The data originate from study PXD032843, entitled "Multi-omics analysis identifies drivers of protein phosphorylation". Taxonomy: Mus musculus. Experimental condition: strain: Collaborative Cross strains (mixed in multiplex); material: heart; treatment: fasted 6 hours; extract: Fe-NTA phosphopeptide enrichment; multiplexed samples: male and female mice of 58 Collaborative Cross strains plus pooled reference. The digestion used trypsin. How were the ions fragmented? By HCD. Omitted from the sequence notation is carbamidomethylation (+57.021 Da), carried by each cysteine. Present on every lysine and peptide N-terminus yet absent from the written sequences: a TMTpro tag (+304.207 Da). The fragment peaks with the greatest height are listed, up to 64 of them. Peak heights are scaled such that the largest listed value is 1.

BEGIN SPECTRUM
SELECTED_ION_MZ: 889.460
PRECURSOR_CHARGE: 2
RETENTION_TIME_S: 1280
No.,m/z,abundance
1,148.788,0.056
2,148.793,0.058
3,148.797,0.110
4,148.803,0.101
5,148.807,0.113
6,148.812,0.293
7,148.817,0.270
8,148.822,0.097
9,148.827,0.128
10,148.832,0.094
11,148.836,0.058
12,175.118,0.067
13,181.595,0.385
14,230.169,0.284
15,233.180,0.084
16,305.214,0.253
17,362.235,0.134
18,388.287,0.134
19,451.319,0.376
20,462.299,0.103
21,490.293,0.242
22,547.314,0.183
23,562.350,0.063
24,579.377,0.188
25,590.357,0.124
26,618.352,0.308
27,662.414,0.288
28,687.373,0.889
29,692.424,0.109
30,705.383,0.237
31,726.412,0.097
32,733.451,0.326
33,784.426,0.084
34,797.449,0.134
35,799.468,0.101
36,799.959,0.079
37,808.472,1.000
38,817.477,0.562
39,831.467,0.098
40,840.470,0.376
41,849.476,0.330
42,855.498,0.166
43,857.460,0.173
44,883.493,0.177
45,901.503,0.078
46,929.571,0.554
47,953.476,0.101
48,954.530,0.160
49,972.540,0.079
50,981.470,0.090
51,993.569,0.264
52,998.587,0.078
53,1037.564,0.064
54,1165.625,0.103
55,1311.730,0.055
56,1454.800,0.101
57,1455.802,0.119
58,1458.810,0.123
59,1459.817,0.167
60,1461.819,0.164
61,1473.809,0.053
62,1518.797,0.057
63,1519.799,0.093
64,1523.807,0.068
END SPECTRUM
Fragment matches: y1 (451.319), y2 (579.377), y3 (726.412), y4 (797.449), y6 (993.569), b1 (362.235), b2 (490.293), b3 (547.314), b4 (618.352), b7 (981.470), y2-NH3 (562.350), y3-CH4SO (662.414), y4-CH4SO (733.451), y6-CH4SO (929.571), b5-H3PO4 (687.373), b6-H3PO4 (784.426), b7-H3PO4 (883.493), b8-H3PO4 (954.530), a2 (462.299), a4 (590.357), a7 (953.476), precursor-H3PO4²⁺ (840.470), precursor-CH4SO²⁺ (857.460), whole tag (305.214)
Sequence: GQGAS(+79.97)PVAM(+15.99)QK
Match probability: 99%
Elemental formula: C60[13C]14H127N16[15N]4O25PS | Calculated mass: 1776.9091 Da | Bond coverage: 9 of 10 | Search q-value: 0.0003 | Organism: Mus musculus